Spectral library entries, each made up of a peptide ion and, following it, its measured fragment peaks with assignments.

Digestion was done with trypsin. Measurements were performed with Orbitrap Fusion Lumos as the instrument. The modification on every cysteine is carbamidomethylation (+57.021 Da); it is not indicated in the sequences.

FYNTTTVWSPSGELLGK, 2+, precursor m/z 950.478
171.0761   0.052 / 175.1186   0.066 / 185.0919   0.140 = int SP
189.0865   0.053 / 198.0868   0.062 = int NT-H2O / 204.1337   0.197 = y2
216.0975   0.156 = int NT / 217.0810   0.128 / 232.1400   0.187
242.1131   0.059 = int PSG / 278.1134   0.138 = int YN / 281.1240   0.075
283.1440   0.630 = a2 / 299.1353   0.061 / 300.1558   0.074 = int GEL
311.1388   0.306 = b2 / 317.1756   0.051 / 317.2188   0.145 = y3
343.1628   0.089 / 353.1475   0.050 / 361.1502   0.063 = int YNT-H2O
364.1524   0.070 / 371.1565   0.288 = int PSGE / 379.1619   0.054 = int YNT
382.1727   0.092 / 400.1820   0.065 / 425.1829   0.120 = b3
426.1755   0.092 / 430.3029   0.227 = y4 / 440.1806   0.059
456.2458   0.092 / 458.1899   0.122 / 484.2409   0.300 = int PSGEL
508.2201   0.063 = b4-H2O / 521.2327   0.079 / 526.2372   0.084
543.2759   0.084 / 553.2634   0.084 / 569.3306   0.110
571.2744   0.204 / 591.2562   0.066 / 597.3243   0.233 = int PSGELL
616.3650   0.135 = y6 / 635.2720   0.156 / 666.3477   0.057
684.3554   0.113 / 685.3706   0.052 / 693.2891   0.062
703.3932   0.080 = y7 / 748.3628   0.093 / 757.3516   0.079
782.4377   0.066 = y8-H2O / 800.4521   1.000 = y8 / 835.3907   0.259
852.4176   0.065 / 870.4426   0.115 / 887.4835   0.598 = y9
942.5248   0.050 / 1073.5664   0.586 = y10 / 1113.4814   0.160
1172.6306   0.135 = y11 / 1260.5476   0.074 / 1273.6794   0.197 = y12
1374.7277   0.055 = y13
Confidence: almost certain

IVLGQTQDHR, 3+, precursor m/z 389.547
110.0683   0.066 / 120.0808   0.126 / 128.1070   0.056
129.1022   0.341 / 130.0862   0.151 / 136.0761   0.191
147.1129   0.402 / 158.0925   0.089 = y1-NH3 / 169.1336   0.176
171.0768   0.070 / 171.1131   0.072 = int LG / 173.0923   0.069
173.1287   0.116 / 175.1192   0.597 = y1 / 185.1652   0.618 = a2
187.1444   0.182 / 189.0872   0.063 / 197.1284   0.060
201.1236   0.074 / 213.1603   0.178 = b2 / 215.1393   0.224
217.0822   0.150 / 217.1371   0.090 / 218.1503   0.082
223.0642   0.079 / 244.1656   0.079 / 257.1242   0.059
258.1462   0.087 / 262.1405   0.097 / 274.1883   0.097
276.1561   0.067 / 285.2287   0.057 / 299.0629   0.061
312.1790   1.000 = y2 / 317.2194   0.064 / 356.0714   0.159
357.0690   0.054 / 363.1883   0.143 / 365.1865   0.075
371.1679   0.100 / 371.2300   0.197 / 375.6644   0.053
377.1790   0.095 / 384.1779   0.117 = y6-NH3++ / 427.2059   0.121 = y3
464.2364   0.210 / 490.2607   0.110 / 533.2928   0.155
537.2545   0.084 = y4-H2O / 555.2651   0.190 = y4 / 561.3007   0.254
571.0132   0.062 / 577.3207   0.184 / 579.3174   0.096
639.2877   0.062 = y5-NH3 / 656.3119   0.515 = y5 / 664.3363   0.155
676.3278   0.079 / 678.3672   0.232 / 784.3719   0.064 = y6
806.3523   0.204 / 823.3818   0.061 = y7-H2O / 824.3644   0.200 = y7-NH3
841.3915   0.737 = y7
Confidence: almost certain

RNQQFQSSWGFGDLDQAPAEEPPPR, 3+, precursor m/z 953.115
159.0911   0.066 = immonium W / 169.0966   0.042 = int AP / 175.1183   0.030 = y1
177.1015   0.028 / 229.1177   0.075 = int DL / 272.1716   0.027 = y2
298.1392   0.055 = int PAE / 309.1920   0.035 / 320.1235   0.037 = int FGD
352.1970   0.086 = y3-NH3 / 369.2239   0.091 = y3 / 376.1863   0.091
427.1821   0.045 = int PAEE / 449.2508   0.169 = y4-NH3 / 466.2770   0.945 = y4
499.2745   0.036 = a4 / 527.2678   0.086 = b4 / 595.3169   0.079 = y5
646.3414   0.086 = a5 / 674.3362   0.093 = b5 / 724.3636   0.082 = y6
737.3168   0.033 / 774.4000   0.067 = a6 / 795.3989   0.081 = y7
802.3942   0.150 = b6 / 861.4258   0.056 = a7 / 871.4190   0.038 = b7-H2O
875.4209   0.039 = y8-NH3 / 889.4233   0.102 = b7 / 892.4504   1.000 = y8
928.4371   0.028 / 929.4534   0.041 / 931.4324   0.039
948.4568   0.145 = a8 / 958.4575   0.053 / 959.4465   0.051
963.4878   0.247 = y9 / 976.4583   0.171 = b8 / 985.4696   0.098
1074.5211   0.120 = y10-NH3 / 1091.5426   0.160 = y10 / 1098.5583   0.040
1117.5244   0.048 / 1134.5411   0.238 = a9 / 1162.5399   0.121 = b9
1191.5625   0.037 = a10 / 1200.6007   0.029 / 1201.5475   0.039 = b10-H2O
1206.5806   0.190 = y11 / 1219.5587   0.177 = b10 / 1286.6333   0.028
1287.6442   0.116 / 1319.6638   0.056 = y12 / 1321.6216   0.035
1338.6327   0.128 = a11 / 1366.6361   0.062 = b11 / 1415.6694   0.032
1417.6871   0.045 / 1491.7062   0.065 = y14 / 1521.6775   0.048
1538.6749   0.246 = b13 / 1766.7969   0.039 = b15 / 1767.7881   0.088
1937.8898   0.109
Confidence: almost certain

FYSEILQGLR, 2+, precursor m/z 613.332
120.0804   0.258 = immonium F / 129.1021   0.048 / 136.0757   0.274 = immonium Y
147.1124   0.027 / 159.0914   0.063 / 173.1281   0.084
175.1189   0.075 = y1 / 181.0968   0.020 / 197.1280   0.029
201.1229   0.029 / 215.1391   0.034 = int EI-CO / 216.0979   0.021
217.0814   0.032 = int SE / 234.1443   0.028 / 242.1500   0.024 = int LQ
243.1339   0.033 = int EI / 251.1028   0.017 = int YS / 262.1184   0.023
283.1439   0.346 = a2 / 292.1302   0.017 / 294.1539   0.022
311.1392   0.070 = b2 / 315.1665   0.032 / 330.1660   0.033 = int SEI
345.2247   0.048 = y3 / 347.2288   0.021 / 353.1826   0.018
380.1562   0.023 = b3-H2O / 398.1706   0.020 = b3 / 422.2141   0.042
449.2551   0.018 / 456.2566   0.020 = y4-NH3 / 473.2829   0.093 = y4
509.2039   0.017 = b4-H2O / 551.2572   0.115 / 562.3182   0.061
586.3672   0.239 = y5 / 636.3417   0.039 / 664.3380   0.081
673.3502   0.021 / 690.3796   0.033 / 699.4510   0.188 = y6
707.3696   0.033 / 775.3691   0.021 / 793.3834   0.198
803.4618   0.065 / 811.4686   0.021 = y7-NH3 / 819.9851   0.044
821.4283   0.016 / 828.4933   0.137 = y7 / 897.5087   0.049 = y8-H2O
906.4676   0.040 / 915.5249   1.000 = y8 / 925.5020   0.031
932.5046   0.066 / 1035.5060   0.044 / 1045.5776   0.017
1078.5835   0.109 = y9 / 1083.6631   0.064 / 1198.6917   0.017
1311.7690   0.063 / 1410.8423   0.087 / 1523.9214   0.048
1637.9594   0.149
Confidence: almost certain

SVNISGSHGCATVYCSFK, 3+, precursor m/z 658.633
159.1128   1.000 = a2 / 175.1192   0.096 / 178.2458   0.066
187.1076   0.288 = b2 / 200.1393   0.215 = int NI-CO / 201.1240   0.058 = int IS
215.1394   0.097 / 228.1344   0.071 = int NI / 243.1353   0.117
272.1721   0.057 / 284.1977   0.165 / 294.1819   0.118 = y2
301.1511   0.230 = b3 / 338.1836   0.313 / 341.1561   0.054
369.1506   0.056 = int SGSH / 381.2144   0.170 = y3 / 443.2394   0.052
531.2747   0.075 / 541.2451   0.222 = y4 / 576.3136   0.147
582.2538   0.082 / 650.2997   0.055 / 668.3308   0.078
681.3191   0.078 / 704.3081   0.330 = y5 / 803.3838   0.104 = y6
811.3771   0.060 / 813.3389   0.052 / 828.3616   0.087 = y15-H2O++
831.3987   0.089 / 832.3956   0.153 / 839.3683   0.081
856.4316   0.061 / 857.3544   0.076 / 867.3969   0.085
879.3903   0.095 / 904.4163   0.169 = y7 / 927.3991   0.081
931.4310   0.071 / 943.3889   0.081 / 971.4553   0.152
975.4720   0.118 = y8 / 985.4041   0.055 / 1007.4438   0.109
1055.4429   0.072 / 1070.5312   0.086 / 1071.4453   0.057
1073.5464   0.052 / 1074.5288   0.087 / 1084.4895   0.091
1135.4907   0.146 = y9 / 1157.5422   0.053 / 1192.5146   0.582 = y10
1247.5718   0.057 / 1297.6420   0.068 / 1329.5786   0.425 = y11
1473.6155   0.158 = y13 / 1542.6564   0.094 = y14-H2O / 1560.6517   0.869 = y14
1560.6832   0.061 / 1673.7325   0.198 = y15 / 1770.7623   0.133 = y16-NH3
1787.7970   0.471 = y16
Confidence: almost certain